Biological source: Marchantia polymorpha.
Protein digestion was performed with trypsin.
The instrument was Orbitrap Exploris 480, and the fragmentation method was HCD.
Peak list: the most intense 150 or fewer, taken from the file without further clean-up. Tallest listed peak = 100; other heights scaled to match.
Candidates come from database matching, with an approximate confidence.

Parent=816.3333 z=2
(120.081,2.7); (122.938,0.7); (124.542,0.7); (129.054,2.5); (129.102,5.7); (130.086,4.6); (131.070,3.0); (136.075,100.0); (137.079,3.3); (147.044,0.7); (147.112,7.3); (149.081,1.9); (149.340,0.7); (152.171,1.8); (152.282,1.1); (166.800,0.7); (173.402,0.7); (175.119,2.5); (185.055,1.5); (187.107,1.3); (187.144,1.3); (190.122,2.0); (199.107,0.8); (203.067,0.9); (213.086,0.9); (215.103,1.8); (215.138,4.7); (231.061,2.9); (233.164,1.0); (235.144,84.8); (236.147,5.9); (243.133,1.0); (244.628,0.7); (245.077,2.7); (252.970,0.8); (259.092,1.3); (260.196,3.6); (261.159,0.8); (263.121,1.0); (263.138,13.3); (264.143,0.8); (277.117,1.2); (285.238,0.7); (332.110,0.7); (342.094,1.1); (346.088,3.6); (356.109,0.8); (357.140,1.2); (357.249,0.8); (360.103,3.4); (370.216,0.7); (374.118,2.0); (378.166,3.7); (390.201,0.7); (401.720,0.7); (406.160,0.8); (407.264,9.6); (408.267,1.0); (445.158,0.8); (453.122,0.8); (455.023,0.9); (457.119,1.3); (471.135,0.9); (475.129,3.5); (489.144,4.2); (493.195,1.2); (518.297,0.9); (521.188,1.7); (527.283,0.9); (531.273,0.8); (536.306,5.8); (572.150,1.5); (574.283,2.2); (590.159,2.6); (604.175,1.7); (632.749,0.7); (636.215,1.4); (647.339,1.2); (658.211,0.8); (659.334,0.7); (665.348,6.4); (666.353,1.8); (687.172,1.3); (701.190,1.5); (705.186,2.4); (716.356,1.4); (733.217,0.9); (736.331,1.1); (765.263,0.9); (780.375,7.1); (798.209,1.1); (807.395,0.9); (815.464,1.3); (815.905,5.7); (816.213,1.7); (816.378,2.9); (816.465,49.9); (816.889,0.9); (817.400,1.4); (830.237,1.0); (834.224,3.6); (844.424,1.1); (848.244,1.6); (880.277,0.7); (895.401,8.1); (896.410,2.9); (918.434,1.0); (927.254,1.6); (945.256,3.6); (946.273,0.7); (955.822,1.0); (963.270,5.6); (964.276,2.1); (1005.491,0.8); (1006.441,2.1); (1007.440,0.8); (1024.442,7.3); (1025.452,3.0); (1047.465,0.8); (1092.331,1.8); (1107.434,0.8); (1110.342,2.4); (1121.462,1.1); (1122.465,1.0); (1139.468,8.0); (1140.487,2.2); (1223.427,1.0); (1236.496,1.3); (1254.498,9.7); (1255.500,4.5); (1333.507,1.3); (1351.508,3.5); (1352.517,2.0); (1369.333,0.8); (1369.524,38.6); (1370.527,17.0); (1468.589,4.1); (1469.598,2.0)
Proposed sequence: YVDDDEDDEEFLK [99%]
Modified residues: none; Calculated mass: 1630.6522 Da; Precursor mass error: -0.1 ppm; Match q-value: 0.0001; Protein match: RanBP2-type domain-containing protein (AXG93_115s1750, A0A176W657); Protein positions: 692-704; Observed mass: 1630.652 Da; Order not fixed by the main ion series: none
Labelled peaks:
m/z 147.112: y1 +K
m/z 260.196: y2 +L
m/z 407.264: y3 +F
m/z 536.306: y4 +E
m/z 665.348: y5 +E
m/z 780.375: y6 +D
m/z 895.401: y7 +D
m/z 1024.442: y8 +E
m/z 1139.468: y9 +D
m/z 1254.498: y10 +D
m/z 1369.524: y11 +D
m/z 1468.589: y12 +V
m/z 263.138: b2 +YV
m/z 378.166: b3 +D
m/z 493.195: b4 +D
m/z 129.102: y1-H2O
m/z 130.086: y1-NH3
m/z 518.297: y4-H2O
m/z 647.339: y5-H2O
m/z 1006.441: y8-H2O
m/z 1121.462: y9-H2O
m/z 1236.496: y10-H2O
m/z 1351.508: y11-H2O
m/z 235.144: a2
m/z 187.107: int VD-CO
m/z 203.067: int DD-CO
m/z 215.103: int VD
m/z 231.061: int DD
m/z 233.164: int FL-CO
m/z 245.077: int DE
m/z 259.092: int EE
m/z 261.159: int FL
m/z 277.117: int EF
m/z 342.094: int DDE-H2O
m/z 346.088: int DDD
m/z 356.109: int DEE-H2O
m/z 360.103: int DDE
m/z 374.118: int DEE
m/z 390.201: int EFL
m/z 406.160: int EEF
m/z 445.158: int VDDD
m/z 475.129: int DDDE
m/z 489.144: int EDDE
m/z 521.188: int DEEF
m/z 120.081: Imm-F
m/z 136.075: Imm-Y
m/z 137.079: Imm-Y 13C
m/z 236.147: a2 13C
m/z 264.143: b2 13C
m/z 408.267: y3 13C
m/z 666.353: y5 13C
m/z 896.410: y7 13C
m/z 1007.440: y8-H2O 13C
m/z 1025.452: y8 13C
m/z 1122.465: y9-H2O 13C
m/z 1255.500: y10 13C
m/z 1352.517: y11-H2O 13C
m/z 1370.527: y11 13C
m/z 1469.598: y12 13C